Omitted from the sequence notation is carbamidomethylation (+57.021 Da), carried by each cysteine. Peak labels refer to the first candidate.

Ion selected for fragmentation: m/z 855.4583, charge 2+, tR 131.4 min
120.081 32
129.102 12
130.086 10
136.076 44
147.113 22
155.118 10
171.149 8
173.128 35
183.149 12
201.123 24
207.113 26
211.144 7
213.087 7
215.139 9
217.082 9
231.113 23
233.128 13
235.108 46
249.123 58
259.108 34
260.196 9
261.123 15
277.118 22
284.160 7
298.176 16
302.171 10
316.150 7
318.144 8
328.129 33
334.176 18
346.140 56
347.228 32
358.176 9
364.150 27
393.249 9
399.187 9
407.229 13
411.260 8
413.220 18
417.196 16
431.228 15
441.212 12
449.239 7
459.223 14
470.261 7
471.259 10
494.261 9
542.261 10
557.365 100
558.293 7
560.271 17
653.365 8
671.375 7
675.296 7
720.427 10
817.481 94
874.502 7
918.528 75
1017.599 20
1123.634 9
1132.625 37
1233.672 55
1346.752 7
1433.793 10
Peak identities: immonium F at 120.081, y1-H2O at 129.102, y1-NH3 at 130.086, immonium Y at 136.076, y1 at 147.113, internal SI-CO at 173.128, internal PI-CO at 183.149, internal SI at 201.123, internal FS-CO at 207.113, internal PI at 211.144, internal IT at 215.139, internal TD at 217.082, internal PY-CO at 233.128, internal FS at 235.108, a2 at 249.123, b2-H2O at 259.108, y2 at 260.196, internal PY at 261.123, b2 at 277.118, internal SIT-H2O at 284.160, internal VTP at 298.176, internal SIT at 302.171, internal TDV at 316.150, b3-H2O at 346.140, y3 at 347.228, internal PYP at 358.176, b3 at 364.150, internal PISL at 411.260, internal SITD at 417.196, internal FSIT at 449.239, b4-H2O at 459.223, internal PYPI at 471.259, y5 at 557.365, internal PYPIS at 558.293, b5-H2O at 560.271, internal PYPISL at 671.375, b6-H2O at 675.296, y6 at 720.427, y7 at 817.481, y8 at 918.528, y9 at 1017.599, y10 at 1132.625, y11 at 1233.672, y12 at 1346.752, y13 at 1433.793
Proposed sequence: EFSITDVTPYPISLK
Reliability: very likely, 90%
Modifications: none
Elemental formula: C80H124N16O25
Precursor error: +5.7 ppm
Share of listed intensity explained: 83%
Bonds covered: 12 of 14
From protein: Heat shock protein 4b (hspa4b, A0A8C4DUU6)
Residues: 400-414
Measured neutral mass: 1708.902 Da

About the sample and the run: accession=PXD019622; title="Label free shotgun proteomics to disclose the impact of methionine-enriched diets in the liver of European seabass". The analysed material came from Dicentrarchus labrax. The sample: material: liver; time: 85 days of feeding. The sample was digested using trypsin. The mass spectrometer used for acquisition was Q Exactive.